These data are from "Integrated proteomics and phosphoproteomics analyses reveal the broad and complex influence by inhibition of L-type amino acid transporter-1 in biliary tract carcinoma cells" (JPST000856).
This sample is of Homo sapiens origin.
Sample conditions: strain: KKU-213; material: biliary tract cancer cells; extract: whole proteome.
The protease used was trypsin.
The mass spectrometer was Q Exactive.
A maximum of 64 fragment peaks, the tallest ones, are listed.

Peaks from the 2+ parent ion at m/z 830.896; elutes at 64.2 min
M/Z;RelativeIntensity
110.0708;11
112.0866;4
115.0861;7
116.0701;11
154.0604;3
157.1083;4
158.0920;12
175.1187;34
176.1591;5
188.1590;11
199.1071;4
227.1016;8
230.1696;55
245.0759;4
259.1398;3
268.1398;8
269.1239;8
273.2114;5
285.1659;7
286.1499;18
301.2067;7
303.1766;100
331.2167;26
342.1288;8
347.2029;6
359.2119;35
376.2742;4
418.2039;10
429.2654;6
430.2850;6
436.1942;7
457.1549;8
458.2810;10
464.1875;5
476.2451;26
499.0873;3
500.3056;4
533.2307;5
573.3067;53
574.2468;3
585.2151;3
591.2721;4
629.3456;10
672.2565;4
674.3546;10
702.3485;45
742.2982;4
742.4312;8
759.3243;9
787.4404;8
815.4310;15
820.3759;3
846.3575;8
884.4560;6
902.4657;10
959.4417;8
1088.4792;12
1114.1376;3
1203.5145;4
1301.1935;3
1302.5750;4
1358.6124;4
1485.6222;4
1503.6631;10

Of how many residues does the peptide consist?
Peptide length = 12 residues.

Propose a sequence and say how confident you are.
(tmt)-EVDEISPEDDQR
Match confidence: 99%

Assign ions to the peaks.
112.09,Imm-R-NH3
157.11,y(1)-H2O
158.09,y(1)-NH3
175.12,y(1)
199.11,internal-PE-CO
227.10,internal-PE
230.17,intact tag
245.08,internal-DE
285.17,y(2)-H2O
286.15,y(2)-NH3
303.18,y(2)
331.22,a(1)
342.13,internal-PED
359.21,b(1)
418.20,y(3)
430.29,a(2)
457.15,internal-PEDD
458.28,b(2)
533.23,y(4)
573.31,b(3)
585.22,internal-PEDDQ
674.35,a(4)
702.35,b(4)
742.30,y(6)-NH3
759.32,y(6)
787.44,a(5)
815.43,b(5)
846.36,y(7)
884.46,b(6)-H2O
902.47,b(6)
959.44,y(8)
1088.48,y(9)
1203.51,y(10)
1302.58,y(11)
1358.61,b(10)

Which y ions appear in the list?
y1, y2, y3, y4, y6, y7, y8, y9, y10 and y11.

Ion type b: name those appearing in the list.
b1, b2, b3, b4, b5, b6 and b10.

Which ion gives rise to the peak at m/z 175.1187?
The ion at m/z 175.1187 is y(1), corresponding to the last residue (R), charge 1+.

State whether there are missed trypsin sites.
Count: 0.